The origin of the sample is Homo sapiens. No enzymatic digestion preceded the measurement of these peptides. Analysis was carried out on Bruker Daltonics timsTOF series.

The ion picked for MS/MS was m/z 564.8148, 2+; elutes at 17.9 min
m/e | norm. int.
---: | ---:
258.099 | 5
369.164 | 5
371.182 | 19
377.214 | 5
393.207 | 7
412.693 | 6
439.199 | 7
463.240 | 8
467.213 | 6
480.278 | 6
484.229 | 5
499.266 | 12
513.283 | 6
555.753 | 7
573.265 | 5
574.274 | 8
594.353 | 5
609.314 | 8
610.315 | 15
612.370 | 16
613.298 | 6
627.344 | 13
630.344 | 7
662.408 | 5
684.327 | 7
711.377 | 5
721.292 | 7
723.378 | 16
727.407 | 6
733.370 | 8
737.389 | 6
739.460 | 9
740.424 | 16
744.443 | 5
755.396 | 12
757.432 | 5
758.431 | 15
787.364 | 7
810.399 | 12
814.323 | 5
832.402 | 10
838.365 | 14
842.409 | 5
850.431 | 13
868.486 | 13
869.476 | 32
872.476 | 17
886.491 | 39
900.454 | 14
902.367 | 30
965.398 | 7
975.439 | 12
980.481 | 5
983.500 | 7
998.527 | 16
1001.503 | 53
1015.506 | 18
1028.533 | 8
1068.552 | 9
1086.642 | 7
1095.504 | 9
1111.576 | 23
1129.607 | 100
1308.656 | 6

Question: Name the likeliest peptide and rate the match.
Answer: LEQKIQQEL, 98%

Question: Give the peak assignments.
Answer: y5 (630.344) | y6 (758.431) | y7 (886.491) | y8 (1015.506) | b3 (371.182) | b5 (612.370) | b6 (740.424) | b7 (868.486) | b8²⁺ (499.266) | y5-NH3 (613.298) | y7-NH3 (869.476) | y8-NH3 (998.527) | b5-H2O (594.353) | b6-NH3 (723.378) | b8-NH3 (980.481)

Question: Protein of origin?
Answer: Charged multivesicular body protein 4a (CHMP4A, Q9BY43), residues 40 to 48.